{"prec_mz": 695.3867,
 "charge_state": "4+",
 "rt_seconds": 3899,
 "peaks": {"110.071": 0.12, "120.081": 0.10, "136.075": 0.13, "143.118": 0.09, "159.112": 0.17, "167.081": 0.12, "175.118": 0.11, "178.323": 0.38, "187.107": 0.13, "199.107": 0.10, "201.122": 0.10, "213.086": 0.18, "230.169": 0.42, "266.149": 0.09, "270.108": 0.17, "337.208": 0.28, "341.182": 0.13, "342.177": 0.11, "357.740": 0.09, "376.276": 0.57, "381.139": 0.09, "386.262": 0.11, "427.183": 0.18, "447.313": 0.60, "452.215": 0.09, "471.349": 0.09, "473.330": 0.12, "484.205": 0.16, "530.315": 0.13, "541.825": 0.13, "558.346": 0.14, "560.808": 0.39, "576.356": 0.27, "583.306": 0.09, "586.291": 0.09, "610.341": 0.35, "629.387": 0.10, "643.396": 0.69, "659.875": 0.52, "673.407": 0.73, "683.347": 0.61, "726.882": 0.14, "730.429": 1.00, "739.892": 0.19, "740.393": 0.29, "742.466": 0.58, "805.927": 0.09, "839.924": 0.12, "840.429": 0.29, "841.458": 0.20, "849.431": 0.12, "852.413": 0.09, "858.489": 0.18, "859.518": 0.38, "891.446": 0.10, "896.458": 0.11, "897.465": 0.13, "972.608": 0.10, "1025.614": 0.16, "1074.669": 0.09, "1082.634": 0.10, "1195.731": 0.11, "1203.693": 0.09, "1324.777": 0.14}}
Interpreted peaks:
- y5, 730.429
- y4, 673.407
- b4, 643.396
- y2, 447.313
- b5, 742.466
- y1, 376.276
- tag ion, 230.169
- y4^2, 337.208
- y3, 576.356
- y6-NH3, 841.458
- y6, 858.489
- int(PD), 213.086
- int(PDVD), 427.183
- int(GPD), 270.108
- int(SV-CO), 159.112
- b8, 1025.614
- b11, 1324.777
- y3-H2O, 558.346
- int(SV), 187.107
- int(PSVG), 341.182
- b9^2, 541.825
- int(K(tmt)GD), 530.315
- b10, 1195.731
- b9, 1082.634
- int(K(tmt)GDV), 629.387
- b2, 471.349
- int(PSVGLE), 583.306
Sequence: IK(tmt)GDVPSVGLEGPDVDLQGPEAK(tmt)
Probability correct: 99%
PTMs: a TMT 6/10/11-plex tag on K2 and a TMT 6/10/11-plex tag on K23
Chemical formula: C117[13C]8H206N28[15N]2O40
Theoretical neutral mass: 2777.5217 Da
Share of listed intensity explained: 54%
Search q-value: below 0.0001
Source protein: Neuroblast differentiation-associated protein AHNAK (AHNAK, Q09666)
Location: 5208-5230
Measured neutral mass: 2777.518 Da
Order not fixed by the main ion series: I1-K2, G3-D4, P6-V8, G12-L17

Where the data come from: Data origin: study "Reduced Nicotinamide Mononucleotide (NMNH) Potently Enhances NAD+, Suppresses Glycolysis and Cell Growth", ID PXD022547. The sample comes from Homo sapiens. Conditions of this sample: material: cultured cells. The protein sample was treated with trypsin for digestion. The instrument was Orbitrap Fusion Lumos, and the fragmentation method was HCD.